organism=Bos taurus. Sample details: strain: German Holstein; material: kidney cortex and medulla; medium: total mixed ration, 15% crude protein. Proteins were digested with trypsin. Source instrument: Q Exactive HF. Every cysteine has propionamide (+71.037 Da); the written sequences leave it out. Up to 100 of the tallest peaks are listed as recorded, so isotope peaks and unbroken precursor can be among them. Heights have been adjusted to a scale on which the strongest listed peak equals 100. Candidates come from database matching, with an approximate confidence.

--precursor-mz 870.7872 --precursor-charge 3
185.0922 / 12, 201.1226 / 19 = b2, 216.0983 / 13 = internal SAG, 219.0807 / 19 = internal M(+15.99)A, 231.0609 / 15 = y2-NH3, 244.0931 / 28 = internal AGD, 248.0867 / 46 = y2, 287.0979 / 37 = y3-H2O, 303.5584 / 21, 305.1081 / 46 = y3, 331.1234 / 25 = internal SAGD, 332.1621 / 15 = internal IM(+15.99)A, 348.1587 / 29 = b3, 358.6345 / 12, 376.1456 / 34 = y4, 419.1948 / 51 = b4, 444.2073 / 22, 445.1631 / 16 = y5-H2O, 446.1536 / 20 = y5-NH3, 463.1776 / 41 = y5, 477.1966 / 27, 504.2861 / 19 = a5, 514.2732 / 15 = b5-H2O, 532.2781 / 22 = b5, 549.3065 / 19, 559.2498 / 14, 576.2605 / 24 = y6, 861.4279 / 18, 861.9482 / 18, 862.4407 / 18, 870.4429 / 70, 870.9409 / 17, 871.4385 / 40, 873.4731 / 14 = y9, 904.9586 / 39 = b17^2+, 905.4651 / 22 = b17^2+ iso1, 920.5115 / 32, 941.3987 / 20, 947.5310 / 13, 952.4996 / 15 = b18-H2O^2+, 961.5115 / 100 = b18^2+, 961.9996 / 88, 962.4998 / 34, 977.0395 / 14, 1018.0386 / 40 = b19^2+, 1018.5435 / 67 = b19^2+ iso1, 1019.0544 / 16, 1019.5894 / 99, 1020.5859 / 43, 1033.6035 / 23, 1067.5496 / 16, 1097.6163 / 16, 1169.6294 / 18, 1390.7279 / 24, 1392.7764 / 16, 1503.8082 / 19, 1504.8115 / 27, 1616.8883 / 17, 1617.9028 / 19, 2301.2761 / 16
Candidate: SIM(+15.99)ALSDGGKLYRTDLALILSAGDN (prob. 99%)
Calculated mass: 2609.3371 Da
Mass error: +1.0 ppm
Cleavages seen: 12 of 24
Protein match: Calbindin (CALB1, P04467)
Location: 237-261